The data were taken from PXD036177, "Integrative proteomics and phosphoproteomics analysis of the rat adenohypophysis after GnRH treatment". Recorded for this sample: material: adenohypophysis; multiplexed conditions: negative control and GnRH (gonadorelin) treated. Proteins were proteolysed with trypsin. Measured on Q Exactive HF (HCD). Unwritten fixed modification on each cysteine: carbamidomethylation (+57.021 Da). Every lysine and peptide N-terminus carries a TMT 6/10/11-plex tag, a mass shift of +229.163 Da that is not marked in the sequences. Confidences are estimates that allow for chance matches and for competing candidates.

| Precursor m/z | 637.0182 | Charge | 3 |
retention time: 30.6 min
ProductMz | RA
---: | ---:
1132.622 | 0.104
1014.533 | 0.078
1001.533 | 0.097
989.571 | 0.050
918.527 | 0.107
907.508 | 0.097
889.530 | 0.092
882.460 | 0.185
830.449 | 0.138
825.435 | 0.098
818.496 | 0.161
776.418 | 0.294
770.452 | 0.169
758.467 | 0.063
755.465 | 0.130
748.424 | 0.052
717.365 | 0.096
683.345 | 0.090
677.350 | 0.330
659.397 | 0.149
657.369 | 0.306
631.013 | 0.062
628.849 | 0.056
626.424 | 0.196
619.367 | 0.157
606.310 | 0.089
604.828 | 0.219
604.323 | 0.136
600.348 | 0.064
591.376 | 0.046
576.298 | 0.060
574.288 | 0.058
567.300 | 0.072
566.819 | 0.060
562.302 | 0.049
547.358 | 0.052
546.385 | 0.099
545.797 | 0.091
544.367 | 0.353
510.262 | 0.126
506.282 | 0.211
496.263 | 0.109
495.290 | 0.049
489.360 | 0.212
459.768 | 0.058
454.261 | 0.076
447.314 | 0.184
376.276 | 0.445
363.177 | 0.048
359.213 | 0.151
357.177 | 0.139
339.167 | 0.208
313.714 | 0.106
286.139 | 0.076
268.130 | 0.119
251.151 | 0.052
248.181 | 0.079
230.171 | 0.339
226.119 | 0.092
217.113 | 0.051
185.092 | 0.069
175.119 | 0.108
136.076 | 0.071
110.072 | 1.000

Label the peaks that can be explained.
{"376.276": "y1", "447.314": "y2", "544.367": "y3", "659.397": "y4", "758.467": "y5", "717.365": "b5", "830.449": "b6", "1014.533": "b8", "576.298": "b9 2+", "683.345": "b11 2+", "567.300": "b9-H2O 2+", "631.013": "prec-H2O 3+", "268.130": "internal-EGV-H2O", "286.139": "internal-EGV", "110.072": "immonium H", "230.171": "tag ion"}

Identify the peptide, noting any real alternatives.
DEGVSLPSHVDPAK (confidence 95%)

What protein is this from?
Tight junction protein ZO-1 (Tjp1, A0A0G2K2P5), residues 988 to 1001.